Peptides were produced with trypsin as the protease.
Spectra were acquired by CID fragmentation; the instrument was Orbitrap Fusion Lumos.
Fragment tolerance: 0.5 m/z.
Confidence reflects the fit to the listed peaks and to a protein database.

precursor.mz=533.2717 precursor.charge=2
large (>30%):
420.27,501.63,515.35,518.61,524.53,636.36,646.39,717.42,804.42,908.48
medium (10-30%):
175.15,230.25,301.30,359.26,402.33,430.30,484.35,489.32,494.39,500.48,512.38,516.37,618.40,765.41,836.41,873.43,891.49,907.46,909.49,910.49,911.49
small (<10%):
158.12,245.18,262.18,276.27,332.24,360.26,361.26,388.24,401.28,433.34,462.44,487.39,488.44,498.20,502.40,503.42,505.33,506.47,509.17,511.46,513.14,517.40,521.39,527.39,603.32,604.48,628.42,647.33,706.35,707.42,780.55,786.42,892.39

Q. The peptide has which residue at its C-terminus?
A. Arginine [R].

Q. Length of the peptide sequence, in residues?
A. The peptide has 8 residues.

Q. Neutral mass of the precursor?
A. Neutral mass = 2 × (m/z − 1.00728) = 1064.529 Da.

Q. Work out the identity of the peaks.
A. y1-NH3 at 158.12; y1 at 175.15; y2-NH3 at 245.18; y2 at 262.18; b1 at 301.30; y3-NH3 at 332.24; a2 at 402.33; y4 at 420.27; b2 at 430.30; a3 at 489.32; precursor-H2O^2 at 524.53; a4 or y6-H2O at 618.40; b4-H2O at 628.42; y6 at 636.36; b4 at 646.39; b4 13C at 647.33; b5 at 717.42; y7 at 765.41; b6-H2O at 786.42; b6 at 804.42; b7-H2O at 873.43; b7 at 891.49; b7 13C at 892.39

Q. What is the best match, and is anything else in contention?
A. [TMT6plex]-AESEASSR
P(correct): 0.99
Lower-ranked matches: none

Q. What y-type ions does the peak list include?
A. y1, y2, y4, y6 and y7.